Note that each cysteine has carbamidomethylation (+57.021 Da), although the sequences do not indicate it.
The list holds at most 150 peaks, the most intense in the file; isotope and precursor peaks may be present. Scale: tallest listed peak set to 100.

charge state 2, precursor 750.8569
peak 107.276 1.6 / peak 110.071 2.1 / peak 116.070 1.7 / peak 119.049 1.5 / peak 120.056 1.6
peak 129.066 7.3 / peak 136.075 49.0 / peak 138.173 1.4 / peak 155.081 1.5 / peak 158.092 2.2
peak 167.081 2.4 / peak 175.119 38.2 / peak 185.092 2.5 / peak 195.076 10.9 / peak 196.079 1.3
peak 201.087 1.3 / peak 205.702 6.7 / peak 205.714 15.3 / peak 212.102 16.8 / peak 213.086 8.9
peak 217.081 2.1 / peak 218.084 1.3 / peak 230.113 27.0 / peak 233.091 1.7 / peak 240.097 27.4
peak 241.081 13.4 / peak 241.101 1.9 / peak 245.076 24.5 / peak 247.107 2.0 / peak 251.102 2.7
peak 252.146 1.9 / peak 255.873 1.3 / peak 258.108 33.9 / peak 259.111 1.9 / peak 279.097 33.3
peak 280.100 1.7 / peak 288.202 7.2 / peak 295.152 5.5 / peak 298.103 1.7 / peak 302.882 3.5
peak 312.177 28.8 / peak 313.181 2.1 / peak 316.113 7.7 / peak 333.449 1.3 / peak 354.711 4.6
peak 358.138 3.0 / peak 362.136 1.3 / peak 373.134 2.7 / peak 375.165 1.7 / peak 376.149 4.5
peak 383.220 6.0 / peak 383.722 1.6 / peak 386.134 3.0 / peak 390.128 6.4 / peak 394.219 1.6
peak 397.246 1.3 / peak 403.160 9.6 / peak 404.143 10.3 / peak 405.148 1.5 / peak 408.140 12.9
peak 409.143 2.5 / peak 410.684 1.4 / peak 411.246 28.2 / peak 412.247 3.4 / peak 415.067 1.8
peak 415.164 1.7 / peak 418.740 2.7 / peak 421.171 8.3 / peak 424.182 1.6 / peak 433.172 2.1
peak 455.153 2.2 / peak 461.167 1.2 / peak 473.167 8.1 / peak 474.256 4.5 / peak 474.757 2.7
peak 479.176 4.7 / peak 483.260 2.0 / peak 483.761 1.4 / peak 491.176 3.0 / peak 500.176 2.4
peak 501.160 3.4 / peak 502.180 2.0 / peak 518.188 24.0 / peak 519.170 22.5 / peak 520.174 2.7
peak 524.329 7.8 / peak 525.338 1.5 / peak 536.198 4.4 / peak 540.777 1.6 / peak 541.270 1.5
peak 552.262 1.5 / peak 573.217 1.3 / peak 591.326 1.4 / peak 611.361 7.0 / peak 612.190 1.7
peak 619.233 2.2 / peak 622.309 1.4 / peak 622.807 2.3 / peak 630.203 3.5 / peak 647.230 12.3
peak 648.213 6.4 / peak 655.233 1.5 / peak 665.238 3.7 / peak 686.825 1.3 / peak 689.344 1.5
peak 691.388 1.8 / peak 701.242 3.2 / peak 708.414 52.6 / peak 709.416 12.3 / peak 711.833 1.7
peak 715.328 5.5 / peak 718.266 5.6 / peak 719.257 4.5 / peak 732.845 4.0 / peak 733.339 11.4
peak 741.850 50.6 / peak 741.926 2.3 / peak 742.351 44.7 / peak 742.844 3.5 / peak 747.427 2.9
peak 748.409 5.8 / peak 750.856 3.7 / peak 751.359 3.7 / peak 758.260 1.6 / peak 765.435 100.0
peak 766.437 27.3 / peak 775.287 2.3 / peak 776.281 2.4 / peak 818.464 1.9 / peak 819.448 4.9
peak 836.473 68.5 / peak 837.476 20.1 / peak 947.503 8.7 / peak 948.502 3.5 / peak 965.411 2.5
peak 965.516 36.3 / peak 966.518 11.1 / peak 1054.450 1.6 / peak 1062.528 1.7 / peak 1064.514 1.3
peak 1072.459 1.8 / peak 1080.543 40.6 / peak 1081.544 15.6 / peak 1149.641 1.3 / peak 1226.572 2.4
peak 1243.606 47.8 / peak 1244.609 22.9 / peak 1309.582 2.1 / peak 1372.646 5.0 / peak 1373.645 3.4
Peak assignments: 110.071 is imm H, 129.066 is AG internal, 136.075 is imm Y, 155.081 is GP internal, 158.092 is y1-NH3, 167.081 is PS-H2O internal, 175.119 is y1, 185.092 is PS internal, 201.087 is EA internal, 217.081 is DE-CO internal, 230.113 is a2, 240.097 is b2-H2O, 241.081 is b2-NH3, 241.101 is b2-H2O M+1, 245.076 is DE internal, 251.102 is YD-CO internal, 258.108 is b2, 259.111 is b2 M+1, 279.097 is YD internal, 280.100 is YD internal M+1, 295.152 is y2-NH3, 298.103 is DEA-H2O internal, 312.177 is y2, 313.181 is y2 M+1, 316.113 is DEA internal, 354.711 is y6++, 373.134 is DEAG internal, 383.220 is y7++, 383.722 is y7++ M+1, 390.128 is EYD-H2O internal, 394.219 is y3-NH3, 397.246 is PSIV internal, 403.160 is b3-H2O, 404.143 is b3-NH3, 405.148 is b3-NH3 M+1, 408.140 is EYD internal, 409.143 is EYD internal M+1, 411.246 is y3, 412.247 is y3 M+1, 418.740 is y8++, 421.171 is b3, 474.256 is y9-H2O++, 474.757 is y9-H2O++ M+1, 479.176 is YDEA internal, 483.260 is y9++, 483.761 is y9++ M+1, 518.188 is b4-H2O, 519.170 is b4-NH3, 520.174 is b4-NH3 M+1, 524.329 is y4, 536.198 is b4, 540.777 is y10++, 611.361 is y5, 622.309 is y11++, 647.230 is b5-H2O, 648.213 is b5-NH3, 665.238 is b5, 686.825 is y12++, 691.388 is y6-NH3, 708.414 is y6, 709.416 is y6 M+1, 718.266 is b6-H2O, 719.257 is b6-NH3, 741.850 is precursor-H2O++, 742.351 is precursor-H2O++ M+1, 747.427 is y7-H2O, 748.409 is y7-NH3, 750.856 is precursor++, 751.359 is precursor++ M+1, 765.435 is y7, 766.437 is y7 M+1, 775.287 is b7-H2O, 818.464 is y8-H2O, 819.448 is y8-NH3, 836.473 is y8, 837.476 is y8 M+1, 947.503 is y9-H2O, 948.502 is y9-H2O M+1, 965.516 is y9, 966.518 is y9 M+1, 1062.528 is y10-H2O, 1072.459 is b10-H2O, 1080.543 is y10, 1081.544 is y10 M+1, 1226.572 is y11-NH3, 1243.606 is y11, 1244.609 is y11 M+1, 1372.646 is y12, 1373.645 is y12 M+1
Candidate: QEYDEAGPSIVHR
Probability: 0.99
Mods: none; Molecular formula: C64H97N19O23; Monoisotopic mass: 1499.7005 Da; Intensity explained: 85%; Cleavages seen: 12 of 12; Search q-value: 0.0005; Measured neutral mass: 1499.699 Da; Residues the ladder does not order: none

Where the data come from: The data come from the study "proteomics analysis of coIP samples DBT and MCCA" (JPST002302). The sample was obtained from Mus musculus. Digest: trypsin. MS2 spectra: HCD, acquired on Q Exactive.